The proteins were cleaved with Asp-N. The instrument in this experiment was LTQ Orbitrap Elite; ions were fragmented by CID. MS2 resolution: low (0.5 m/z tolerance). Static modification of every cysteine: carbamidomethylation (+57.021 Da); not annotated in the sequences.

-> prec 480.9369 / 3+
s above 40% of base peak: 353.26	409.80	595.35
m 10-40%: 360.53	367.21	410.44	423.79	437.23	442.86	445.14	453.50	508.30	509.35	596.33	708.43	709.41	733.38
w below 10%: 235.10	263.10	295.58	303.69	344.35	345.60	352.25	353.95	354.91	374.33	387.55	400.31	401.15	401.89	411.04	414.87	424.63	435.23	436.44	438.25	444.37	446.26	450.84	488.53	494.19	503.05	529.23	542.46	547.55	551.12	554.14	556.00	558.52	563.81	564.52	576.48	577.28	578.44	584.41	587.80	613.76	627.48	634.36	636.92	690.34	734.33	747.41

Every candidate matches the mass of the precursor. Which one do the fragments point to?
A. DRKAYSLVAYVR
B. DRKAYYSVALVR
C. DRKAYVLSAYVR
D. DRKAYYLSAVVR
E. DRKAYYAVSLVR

Answer: C (DRKAYVLSAYVR). Matched b and y fragment ions: 8 for A, 5 for B, 12 for C, 4 for D and 4 for E.

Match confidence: confident
Fragment annotation: b6²⁺ = 367.21; b3 = 400.31; b7²⁺ = 423.79; y3 = 437.23; y3 13C = 438.25; y11³⁺ = 442.86; y4 = 508.30; y4 13C = 509.35; y5-H2O = 577.28; y5 = 595.35; y5 13C = 596.33; b5 = 634.36; y6 = 708.43; y6 13C = 709.41; b6 = 733.38; b6 13C = 734.33